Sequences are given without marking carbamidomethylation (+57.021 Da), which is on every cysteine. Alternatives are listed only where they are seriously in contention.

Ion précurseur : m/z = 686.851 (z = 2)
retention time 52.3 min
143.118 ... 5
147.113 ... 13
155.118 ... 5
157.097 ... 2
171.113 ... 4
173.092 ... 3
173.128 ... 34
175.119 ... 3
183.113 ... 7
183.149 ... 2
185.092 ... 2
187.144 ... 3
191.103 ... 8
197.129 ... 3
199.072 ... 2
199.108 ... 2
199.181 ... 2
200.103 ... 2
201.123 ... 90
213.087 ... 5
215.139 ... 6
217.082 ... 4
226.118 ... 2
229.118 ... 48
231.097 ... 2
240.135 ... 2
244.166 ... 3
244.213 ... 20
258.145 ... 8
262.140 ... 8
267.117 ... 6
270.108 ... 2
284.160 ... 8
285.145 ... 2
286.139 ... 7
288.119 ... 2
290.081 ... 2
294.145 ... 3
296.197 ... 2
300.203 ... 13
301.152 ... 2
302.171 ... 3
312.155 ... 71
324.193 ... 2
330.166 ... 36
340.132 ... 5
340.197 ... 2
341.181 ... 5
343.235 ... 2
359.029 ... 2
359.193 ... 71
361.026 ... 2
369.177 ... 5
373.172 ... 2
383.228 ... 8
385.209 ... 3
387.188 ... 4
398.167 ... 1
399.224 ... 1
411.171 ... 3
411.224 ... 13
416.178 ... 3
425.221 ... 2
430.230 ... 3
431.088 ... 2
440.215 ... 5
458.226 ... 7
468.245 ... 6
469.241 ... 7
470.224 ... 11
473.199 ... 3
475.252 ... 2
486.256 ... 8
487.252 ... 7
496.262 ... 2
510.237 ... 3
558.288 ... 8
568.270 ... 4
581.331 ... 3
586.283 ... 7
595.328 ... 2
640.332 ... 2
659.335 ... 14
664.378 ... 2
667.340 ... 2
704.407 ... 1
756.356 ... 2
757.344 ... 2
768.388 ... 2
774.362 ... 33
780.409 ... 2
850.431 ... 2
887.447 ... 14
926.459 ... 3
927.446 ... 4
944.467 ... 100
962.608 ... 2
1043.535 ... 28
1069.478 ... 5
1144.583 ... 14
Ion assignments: {"147.113": "y1", "262.140": "y2", "359.193": "y3", "487.252": "y4", "558.288": "y5", "659.335": "y6", "774.362": "y7", "887.447": "y8", "944.467": "y9", "1043.535": "y10", "1144.583": "y11", "229.118": "b2", "330.166": "b3", "486.256": "b5", "341.181": "y3-H2O", "469.241": "y4-H2O", "470.224": "y4-NH3", "756.356": "y7-H2O", "757.344": "y7-NH3", "926.459": "y9-H2O", "927.446": "y9-NH3", "312.155": "b3-H2O", "411.224": "b4-H2O", "468.245": "b5-H2O", "581.331": "b6-H2O", "201.123": "a2", "302.171": "a3", "143.118": "int. GI-CO", "157.097": "int. VG", "171.113": "int. GI", "173.092": "int. TA", "185.092": "int. PD-CO", "187.144": "int. LT-CO", "197.129": "int. LT-H2O", "199.072": "int. DT-H2O", "200.103": "int. AQ", "213.087": "int. PD", "215.139": "int. LT", "217.082": "int. DT", "226.118": "int. QP", "240.135": "int. TVG-H2O", "258.145": "int. TVG", "270.108": "int. DTA-H2O", "286.139": "int. GID", "288.119": "int. DTA", "301.152": "int. TAQ", "385.209": "int. VGID", "387.188": "int. GIDT", "416.178": "int. DTAQ"}
Peptide: DLTVGIDTAQPDK, 99%
Modifications: none
Calculated monoisotopic mass: 1371.6882 Da
Explained intensity: 76%
Backbone bonds with an ion: 11 of 12
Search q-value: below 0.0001
Taxon: Entamoeba histolytica
Stretches of unproven order: D1-L2

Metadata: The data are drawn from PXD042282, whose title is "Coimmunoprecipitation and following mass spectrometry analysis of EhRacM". This one is from Entamoeba histolytica HM-1:IMSS. The peptides come from proteins digested with trypsin. The spectra were recorded on Orbitrap Fusion Lumos.